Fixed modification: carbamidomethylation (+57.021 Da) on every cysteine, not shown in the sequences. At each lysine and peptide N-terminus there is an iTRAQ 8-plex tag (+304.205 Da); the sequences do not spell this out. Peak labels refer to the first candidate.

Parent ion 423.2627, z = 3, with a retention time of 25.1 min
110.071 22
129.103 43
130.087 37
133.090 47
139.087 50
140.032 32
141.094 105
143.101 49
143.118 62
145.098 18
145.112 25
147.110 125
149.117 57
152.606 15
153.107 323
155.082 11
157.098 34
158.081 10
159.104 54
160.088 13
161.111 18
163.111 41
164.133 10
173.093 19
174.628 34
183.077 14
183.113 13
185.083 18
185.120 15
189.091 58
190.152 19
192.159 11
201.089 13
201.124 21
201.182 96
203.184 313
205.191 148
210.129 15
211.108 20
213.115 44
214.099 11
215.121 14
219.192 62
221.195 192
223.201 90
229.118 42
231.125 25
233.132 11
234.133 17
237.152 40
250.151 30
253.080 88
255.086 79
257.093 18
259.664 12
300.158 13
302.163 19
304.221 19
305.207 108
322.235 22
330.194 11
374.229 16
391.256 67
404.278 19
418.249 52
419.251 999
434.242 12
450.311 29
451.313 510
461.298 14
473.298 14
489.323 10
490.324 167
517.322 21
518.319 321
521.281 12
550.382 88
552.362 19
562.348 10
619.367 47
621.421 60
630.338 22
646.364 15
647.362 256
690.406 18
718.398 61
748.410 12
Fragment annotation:
- 451.313: y1 +K
- 550.382: y2 +V
- 621.421: y3 +A
- 404.278: b1 +V
- 461.298: b2 +G
- 647.362: b4 +EG
- 718.398: b5 +A
- 562.348: a3
- 619.367: a4
- 690.406: a5
- 305.207: intact tag
Candidate peptides:
* VGEGAVK [85%]
* VGGEAVK [10%]
The order of two neighbouring residues is in doubt.
PTMs: only the fixed ones; Chemical formula: C42[13C]14H98N14[15N]2O16; Calculated mass: 1266.7757 Da; Precursor error: -7.4 ppm; Share of listed intensity explained: 20%; Bonds covered: 5 of 6; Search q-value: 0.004; Order not fixed by the main ion series: E3-G4

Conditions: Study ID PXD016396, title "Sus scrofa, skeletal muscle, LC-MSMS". Species sampled: Sus scrofa domesticus. The digestion used trypsin. How were the spectra acquired? On Orbitrap Fusion, using HCD.